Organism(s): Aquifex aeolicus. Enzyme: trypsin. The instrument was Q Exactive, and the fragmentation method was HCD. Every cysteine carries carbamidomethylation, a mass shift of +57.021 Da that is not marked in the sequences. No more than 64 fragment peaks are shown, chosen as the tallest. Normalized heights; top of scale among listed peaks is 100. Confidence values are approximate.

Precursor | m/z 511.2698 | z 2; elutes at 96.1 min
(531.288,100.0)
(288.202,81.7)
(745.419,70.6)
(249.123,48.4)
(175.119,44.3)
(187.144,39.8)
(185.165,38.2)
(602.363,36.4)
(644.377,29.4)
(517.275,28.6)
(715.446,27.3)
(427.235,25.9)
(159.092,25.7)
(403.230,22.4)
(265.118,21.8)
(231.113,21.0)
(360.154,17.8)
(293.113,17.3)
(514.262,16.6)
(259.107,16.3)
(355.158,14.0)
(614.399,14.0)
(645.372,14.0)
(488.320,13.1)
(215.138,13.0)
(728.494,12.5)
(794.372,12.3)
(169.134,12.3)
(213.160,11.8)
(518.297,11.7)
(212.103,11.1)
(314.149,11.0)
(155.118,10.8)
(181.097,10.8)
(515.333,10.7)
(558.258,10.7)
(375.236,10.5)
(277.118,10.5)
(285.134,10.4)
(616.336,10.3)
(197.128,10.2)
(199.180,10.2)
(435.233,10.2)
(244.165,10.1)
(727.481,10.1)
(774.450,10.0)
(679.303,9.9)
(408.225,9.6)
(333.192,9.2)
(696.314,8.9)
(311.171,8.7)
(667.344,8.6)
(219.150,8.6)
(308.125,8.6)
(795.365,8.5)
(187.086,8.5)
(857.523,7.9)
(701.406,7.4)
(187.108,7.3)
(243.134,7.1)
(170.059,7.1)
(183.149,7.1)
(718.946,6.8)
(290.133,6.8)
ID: EFTIQDLR
Match confidence: secure, 99%
Modified residues: none | Molecular formula: C45H72N12O15 | Mass error: +1.0 ppm | Share of listed intensity explained: 39% | Bond coverage: 6 of 7 | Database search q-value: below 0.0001 | Protein: UPF0128 protein aq_756 (aq_756, O66958) | Location: 28-35 | Observed mass: 1020.525 Da | Stretches of unproven order: E1-F2
Labelled peaks: y1 +R at 175.119, y2 +L at 288.202, y3 +D at 403.230, y4 +Q at 531.288, y5 +I at 644.377, y6 +T at 745.419, b2 +EF at 277.118, y4-NH3 at 514.262, b2-H2O at 259.107, b3-H2O at 360.154, a2 at 249.123
Probably mixed in: SGYLNLISR (2+, m/z 511.79): b3 at 308.125, y3 at 375.236, y4 at 488.320, y5 at 602.363, y6 at 715.446